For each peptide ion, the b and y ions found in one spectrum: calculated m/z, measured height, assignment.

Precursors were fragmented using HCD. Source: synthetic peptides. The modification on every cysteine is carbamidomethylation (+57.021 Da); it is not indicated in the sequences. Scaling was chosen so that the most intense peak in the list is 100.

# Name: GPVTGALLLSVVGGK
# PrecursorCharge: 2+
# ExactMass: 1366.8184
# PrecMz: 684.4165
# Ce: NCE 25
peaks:
1213.751,16 <y13> / 1114.683,100 <y12> / 1107.677,5 <b12> / 1013.635,77 <y11> / 956.614,27 <y10> /
909.540,4 <b10> / 885.577,48 <y9> / 822.508,18 <b9> / 772.493,59 <y8> / 709.424,27 <b8> /
659.409,48 <y7> / 655.906,9 <y14++> / 596.340,27 <b7> / 557.845,5 <y12++> / 546.325,39 <y6> /
483.256,21 <b6> / 459.293,9 <y5> / 412.219,9 <b5> / 360.224,12 <y4> / 355.198,34 <b4> /
261.156,23 <y3> / 254.150,38 <b3> / 204.134,4 <y2> / 155.081,41 <b2>

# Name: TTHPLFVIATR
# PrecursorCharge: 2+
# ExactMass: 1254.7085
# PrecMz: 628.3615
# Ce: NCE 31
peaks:
1053.620,3 <y9> / 916.561,100 <y8> / 819.509,8 <y7> / 706.425,10 <y6> / 559.356,4 <y5> /
527.314,19 <y9++> / 460.288,3 <y4> / 458.784,7 <y8++> / 347.204,2 <y3> / 340.162,22 <b3> /
175.119,2 <y1>

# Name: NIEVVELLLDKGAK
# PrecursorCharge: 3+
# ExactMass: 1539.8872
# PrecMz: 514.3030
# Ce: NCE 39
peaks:
1323.752,4 <b12> / 1085.656,28 <y10> / 986.588,62 <y9> / 857.545,62 <y8> / 744.461,87 <y7> /
631.377,100 <y6> / 592.866,8 <y11++> / 543.332,14 <y10++> / 518.293,62 <y5> / 493.798,4 <y9++> /
456.245,11 <b4> / 429.276,10 <y8++> / 403.266,78 <y4> / 372.734,14 <y7++> / 357.177,18 <b3> /
316.192,5 <y6++> / 275.171,54 <y3> / 228.134,31 <b2> / 218.150,9 <y2> / 147.113,15 <y1> /
138.089,5 <y3++>

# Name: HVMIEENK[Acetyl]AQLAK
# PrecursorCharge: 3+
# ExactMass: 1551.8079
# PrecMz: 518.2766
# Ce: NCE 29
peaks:
1222.589,4 <b10> / 1094.530,4 <b9> / 1023.493,4 <b8> / 943.521,8 <y8> / 853.387,23 <b7> /
814.478,20 <y7> / 739.344,20 <b6> / 703.858,4 <b12++> / 700.435,28 <y6> / 668.340,5 <b11++> /
610.302,37 <b5> / 547.769,3 <b9++> / 530.330,100 <y5> / 512.250,56 <b8++> / 481.259,48 <b4> /
459.293,32 <y4> / 407.743,7 <y7++> / 368.175,35 <b3> / 350.721,12 <y6++> / 331.234,27 <y3> /
265.668,1 <y5++> / 237.135,30 <b2> / 230.150,1 <y4++> / 218.150,29 <y2> / 147.113,29 <y1>

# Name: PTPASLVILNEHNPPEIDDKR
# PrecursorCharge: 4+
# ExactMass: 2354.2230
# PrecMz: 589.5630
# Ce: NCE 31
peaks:
1349.644,3 <y11> / 1220.602,5 <y10> / 1083.543,21 <y9> / 1030.542,19 <y18++> / 995.024,29 <y17++> /
969.500,100 <y8> / 951.508,17 <y16++> / 894.966,42 <y15++> / 872.447,26 <y7> / 845.431,62 <y14++> /
788.889,62 <y13++> / 775.394,11 <y6> / 753.397,4 <y20+++> / 742.399,2 <b14++> / 732.347,44 <y12++> /
719.715,27 <y19+++> / 693.872,7 <b13++> / 687.364,6 <y18+++> / 675.326,8 <y11++> / 666.382,28 <b7> /
646.352,25 <y5> / 634.674,2 <y16+++> / 610.805,16 <y10++> / 596.979,3 <y15+++> / 567.314,32 <b6> /
563.957,10 <y14+++> / 542.275,6 <y9++> / 533.268,28 <y4> / 526.262,7 <y13+++> / 488.567,4 <y12+++> /
485.254,41 <y8++> / 454.230,12 <b5> / 436.727,6 <y7++> / 418.241,15 <y3> / 407.539,3 <y10+++> /
367.198,8 <b4> / 323.680,14 <y5++> / 303.214,90 <y2> / 296.160,2 <b3> / 267.138,3 <y4++> /
209.624,8 <y3++> / 199.108,65 <b2> / 175.119,21 <y1> / 152.111,2 <y2++>

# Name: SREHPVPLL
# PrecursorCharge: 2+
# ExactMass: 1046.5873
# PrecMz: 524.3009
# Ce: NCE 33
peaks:
916.500,2 <b8> / 706.363,100 <b6> / 607.295,6 <b5> / 510.242,32 <b4> / 458.754,5 <b8++> /
402.212,9 <b7++> / 373.183,3 <b3> / 353.685,25 <b6++> / 342.239,53 <y3> / 304.151,6 <b5++> /
255.625,2 <b4++> / 245.186,10 <y2> / 132.102,2 <y1>

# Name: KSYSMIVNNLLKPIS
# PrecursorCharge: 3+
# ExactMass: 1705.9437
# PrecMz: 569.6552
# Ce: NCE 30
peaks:
1263.677,17 <b11> / 1150.593,10 <b10> / 1037.508,29 <b9> / 923.466,19 <b8> / 898.536,17 <y8> /
809.423,38 <b7> / 784.493,12 <y7> / 744.916,10 <b13++> / 710.354,92 <b6> / 670.450,15 <y6> /
597.270,50 <b5> / 575.800,6 <b10++> / 557.366,73 <y5> / 519.258,21 <b9++> / 466.230,8 <b4> /
444.282,40 <y4> / 316.187,100 <y3> / 219.134,10 <y2> / 106.050,42 <y1>

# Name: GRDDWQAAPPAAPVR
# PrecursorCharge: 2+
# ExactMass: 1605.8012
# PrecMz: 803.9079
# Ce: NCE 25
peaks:
1432.697,9 <b14> / 1393.686,7 <y13> / 1278.659,11 <y12> / 1236.576,17 <b12> / 1163.632,62 <y11> /
977.553,7 <y10> / 900.396,34 <b8> / 849.494,10 <y9> / 829.359,8 <b7> / 778.457,13 <y8> /
775.397,3 <y14++> / 758.322,4 <b6> / 707.420,50 <y7> / 630.263,7 <b5> / 610.367,5 <y6> /
444.184,100 <b4> / 442.277,4 <y4> / 425.251,5 <y9++> / 371.240,9 <y3> / 354.214,14 <y7++> /
329.157,17 <b3> / 214.130,7 <b2> / 175.119,26 <y1>

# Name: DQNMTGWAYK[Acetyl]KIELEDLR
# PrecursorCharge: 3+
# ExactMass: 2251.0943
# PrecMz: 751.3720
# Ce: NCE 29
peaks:
1419.784,6 <y11> / 1348.747,12 <y10> / 1185.684,13 <y9> / 1015.578,31 <y8> / 1005.012,93 <y16++> /
947.990,47 <y15++> / 887.483,37 <y7> / 882.470,100 <y14++> / 831.946,69 <y13++> / 803.435,23 <y12++> /
774.399,27 <y6> / 710.396,29 <y11++> / 674.877,26 <y10++> / 645.357,17 <y5> / 593.346,13 <y9++> /
590.224,4 <b5> / 532.273,6 <y4> / 489.176,4 <b4> / 403.230,5 <y3> / 358.136,36 <b3> /
288.203,61 <y2> / 244.093,58 <b2> / 175.119,10 <y1>